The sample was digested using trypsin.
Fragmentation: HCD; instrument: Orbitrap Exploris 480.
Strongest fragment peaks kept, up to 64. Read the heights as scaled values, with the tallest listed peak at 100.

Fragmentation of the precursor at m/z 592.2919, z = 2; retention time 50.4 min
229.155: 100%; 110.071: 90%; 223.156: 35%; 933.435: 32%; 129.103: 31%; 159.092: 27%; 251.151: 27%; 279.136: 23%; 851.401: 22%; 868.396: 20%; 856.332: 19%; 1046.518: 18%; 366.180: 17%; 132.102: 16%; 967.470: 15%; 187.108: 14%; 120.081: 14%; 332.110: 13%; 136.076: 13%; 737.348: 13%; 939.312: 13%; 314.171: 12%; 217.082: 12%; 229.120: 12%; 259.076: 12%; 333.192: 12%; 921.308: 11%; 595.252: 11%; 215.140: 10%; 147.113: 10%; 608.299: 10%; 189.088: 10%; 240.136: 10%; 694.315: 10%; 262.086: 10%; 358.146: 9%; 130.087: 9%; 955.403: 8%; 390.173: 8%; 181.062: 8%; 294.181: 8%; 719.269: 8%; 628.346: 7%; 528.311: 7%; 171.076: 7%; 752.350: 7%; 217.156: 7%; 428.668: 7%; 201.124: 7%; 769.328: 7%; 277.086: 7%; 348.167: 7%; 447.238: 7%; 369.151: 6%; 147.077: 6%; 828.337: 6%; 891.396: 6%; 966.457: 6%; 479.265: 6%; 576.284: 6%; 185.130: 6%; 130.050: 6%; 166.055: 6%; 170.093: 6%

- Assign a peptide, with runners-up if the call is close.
  HLDLEENWK
Estimated confidence: very high

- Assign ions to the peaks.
  110.071 imm(H), 129.103 y1-H2O, 130.087 y1-NH3, 147.113 y1, 159.092 imm(W), 223.156 a2, 240.136 b4++, 251.151 b2, 333.192 y2, 348.167 b3-H2O, 366.180 b3, 447.238 y3, 479.265 b4, 576.284 y4, 608.299 b5, 737.348 b6, 851.401 b7, 933.435 y7, 1046.518 y8

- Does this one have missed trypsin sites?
  The peptide contains none.

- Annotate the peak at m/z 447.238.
  The ion y3 accounts for m/z 447.238: the last 3 residues (NWK), charge 1+.

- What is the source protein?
  Adenosine kinase (adka, Q6P3J9), residues 163 to 171.